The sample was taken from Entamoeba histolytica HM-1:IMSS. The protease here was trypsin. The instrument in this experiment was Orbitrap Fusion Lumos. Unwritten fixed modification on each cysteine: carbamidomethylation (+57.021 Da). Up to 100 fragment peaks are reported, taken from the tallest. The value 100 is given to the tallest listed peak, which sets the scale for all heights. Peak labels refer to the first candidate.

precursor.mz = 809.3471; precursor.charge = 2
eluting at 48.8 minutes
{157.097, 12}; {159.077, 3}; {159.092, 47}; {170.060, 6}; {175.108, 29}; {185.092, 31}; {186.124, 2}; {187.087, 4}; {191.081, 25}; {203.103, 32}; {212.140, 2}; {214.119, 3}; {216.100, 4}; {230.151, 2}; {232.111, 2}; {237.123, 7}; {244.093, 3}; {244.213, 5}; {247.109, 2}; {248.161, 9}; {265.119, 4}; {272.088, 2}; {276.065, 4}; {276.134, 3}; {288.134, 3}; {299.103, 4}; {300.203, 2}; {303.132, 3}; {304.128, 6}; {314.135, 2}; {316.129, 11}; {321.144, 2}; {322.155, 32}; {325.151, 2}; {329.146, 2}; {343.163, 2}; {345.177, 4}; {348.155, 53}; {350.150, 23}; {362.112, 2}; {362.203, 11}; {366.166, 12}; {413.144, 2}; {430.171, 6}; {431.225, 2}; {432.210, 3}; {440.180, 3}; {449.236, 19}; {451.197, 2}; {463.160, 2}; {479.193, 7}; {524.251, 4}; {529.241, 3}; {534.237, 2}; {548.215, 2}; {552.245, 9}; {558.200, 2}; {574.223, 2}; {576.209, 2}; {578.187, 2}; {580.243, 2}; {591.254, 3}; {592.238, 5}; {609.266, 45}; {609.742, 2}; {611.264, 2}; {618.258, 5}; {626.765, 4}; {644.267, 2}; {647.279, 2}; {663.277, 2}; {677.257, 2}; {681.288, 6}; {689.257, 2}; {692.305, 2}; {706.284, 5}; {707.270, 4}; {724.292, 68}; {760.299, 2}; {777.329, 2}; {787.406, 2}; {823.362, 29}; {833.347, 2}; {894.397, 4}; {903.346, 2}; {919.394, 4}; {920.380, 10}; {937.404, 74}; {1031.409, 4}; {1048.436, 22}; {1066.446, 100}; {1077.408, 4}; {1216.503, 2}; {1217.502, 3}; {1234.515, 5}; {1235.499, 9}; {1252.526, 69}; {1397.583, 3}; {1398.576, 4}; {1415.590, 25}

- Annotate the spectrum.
  y(2) +TK 248.161
y(3) +N 362.203
y(4) +S 449.236
y(5) +C 609.266
y(6) +D 724.292
y(7) +V 823.362
y(8) +N 937.404
y(9) +E 1066.446
y(10) +W 1252.526
y(10)++ 626.765
y(11) +Y 1415.590
b(2) +TT 203.103
b(3) +Y 366.166
b(4) +W 552.245
b(5) +E 681.288
b(7) +NV 894.397
y(2)-H2O 230.151
y(3)-NH3 345.177
y(4)-H2O 431.225
y(4)-NH3 432.210
y(5)-H2O 591.254
y(5)-NH3 592.238
y(6)-H2O 706.284
y(6)-NH3 707.270
y(8)-H2O 919.394
y(8)-NH3 920.380
y(9)-H2O 1048.436
y(10)-H2O 1234.515
y(10)-NH3 1235.499
y(10)-NH3++ 618.258
y(11)-H2O 1397.583
b(2)-H2O 185.092
b(3)-H2O 348.155
b(4)-H2O 534.237
b(5)-H2O 663.277
a(2) 175.108
a(4) 524.251
NV-CO internal 186.124
NV internal 214.119
NT internal 216.100
TY-CO internal 237.123
EN internal 244.093
TY-H2O internal 247.109
TY internal 265.119
DC internal 276.065
WE-CO internal 288.134
SNT internal 303.132
WE internal 316.129
YW-CO internal 322.155
ENV-H2O internal 325.151
NVD internal 329.146
ENV internal 343.163
YW internal 350.150
CSN internal 362.112
WEN internal 430.171
TYW internal 451.197
CSNT internal 463.160
YWE internal 479.193
WENV internal 529.241
TYWE internal 580.243
W immonium 159.092
y(11)-H2O isotope 1398.576

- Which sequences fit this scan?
  TTYWENVDCSNTK
Estimated confidence: 0.99